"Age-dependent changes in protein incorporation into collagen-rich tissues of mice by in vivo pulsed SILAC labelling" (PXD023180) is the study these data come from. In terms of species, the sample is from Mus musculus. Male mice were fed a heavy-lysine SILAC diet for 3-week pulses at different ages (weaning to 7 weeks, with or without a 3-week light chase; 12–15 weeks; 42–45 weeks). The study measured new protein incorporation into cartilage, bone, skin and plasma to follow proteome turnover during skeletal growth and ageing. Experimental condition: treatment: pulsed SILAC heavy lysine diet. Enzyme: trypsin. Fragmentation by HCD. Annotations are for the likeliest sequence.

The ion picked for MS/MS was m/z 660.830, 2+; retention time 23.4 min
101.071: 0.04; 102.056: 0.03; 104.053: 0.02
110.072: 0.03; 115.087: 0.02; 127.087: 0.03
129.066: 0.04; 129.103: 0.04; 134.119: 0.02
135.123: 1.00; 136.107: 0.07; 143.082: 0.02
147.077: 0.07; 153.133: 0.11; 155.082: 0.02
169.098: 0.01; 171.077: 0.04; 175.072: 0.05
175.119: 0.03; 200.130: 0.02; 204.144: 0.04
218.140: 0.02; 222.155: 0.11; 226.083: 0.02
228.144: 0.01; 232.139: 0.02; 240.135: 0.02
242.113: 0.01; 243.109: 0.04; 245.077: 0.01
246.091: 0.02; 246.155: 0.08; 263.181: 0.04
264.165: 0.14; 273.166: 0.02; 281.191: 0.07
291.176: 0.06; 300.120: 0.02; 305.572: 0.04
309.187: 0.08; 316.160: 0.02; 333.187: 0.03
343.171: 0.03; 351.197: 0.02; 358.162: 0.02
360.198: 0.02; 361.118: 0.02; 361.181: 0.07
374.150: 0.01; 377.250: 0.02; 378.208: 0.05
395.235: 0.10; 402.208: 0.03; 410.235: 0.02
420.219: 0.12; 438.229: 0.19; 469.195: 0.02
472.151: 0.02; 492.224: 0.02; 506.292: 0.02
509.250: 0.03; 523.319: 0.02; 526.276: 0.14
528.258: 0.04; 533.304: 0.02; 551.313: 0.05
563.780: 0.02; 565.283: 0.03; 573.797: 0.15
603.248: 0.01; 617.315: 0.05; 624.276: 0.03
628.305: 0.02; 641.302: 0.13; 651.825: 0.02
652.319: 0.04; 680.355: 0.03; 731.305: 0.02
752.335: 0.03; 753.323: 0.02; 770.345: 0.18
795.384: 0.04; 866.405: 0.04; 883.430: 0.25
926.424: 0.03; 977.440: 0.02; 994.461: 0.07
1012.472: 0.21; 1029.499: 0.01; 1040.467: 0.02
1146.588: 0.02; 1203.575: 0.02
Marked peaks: 153.133 y1 | 281.191 y2 | 395.235 y3 | 526.276 y4 | 641.302 y5 | 770.345 y6 | 883.430 y7 | 1012.472 y8 | 1146.588 y9 | 573.797 y9^2+ | 617.315 y10^2+ | 175.072 b2 | 309.187 b3 | 438.229 b4 | 551.313 b5 | 680.355 b6 | 795.384 b7 | 926.424 b8 | 1040.467 b9 | 135.123 y1-H2O | 136.107 y1-NH3 | 263.181 y2-H2O | 264.165 y2-NH3 | 378.208 y3-NH3 | 509.250 y4-NH3 | 624.276 y5-NH3 | 752.335 y6-H2O | 753.323 y6-NH3 | 866.405 y7-NH3 | 994.461 y8-H2O | 565.283 y9-NH3^2+ | 291.176 b3-H2O | 420.219 b4-H2O | 533.304 b5-H2O | 147.077 a2 | 410.235 a4 | 523.319 a5 | 651.825 p-H2O^2+ | 652.319 p-NH3^2+ | 204.144 int(SK[Label:13C(6)]-H2O) | 222.155 int(SK[Label:13C(6)]) | 243.109 int(NQ) | 245.077 int(ED) | 246.091 int(MN) | 333.187 int(SK[Label:13C(6)]E-H2O) | 351.197 int(SK[Label:13C(6)]E) | 358.162 int(LED) | 361.118 int(DMN) | 374.150 int(MNQ) | 377.250 int(K[Label:13C(6)]EL) | 506.292 int(K[Label:13C(6)]ELE) | 101.071 immonium Q | 102.056 immonium E | 104.053 immonium M
Putative peptide: SSK[Label:13C(6)]ELEDMNQK[Label:13C(6)]
How sure: very strong
Chemical formula: C40[13C]12H89N15O22S
Matched intensity: 82%
Cleavages seen: 10 of 10
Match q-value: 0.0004
Protein: Troponin I, fast skeletal muscle (Tnni2, P13412)
Stretches of unproven order: none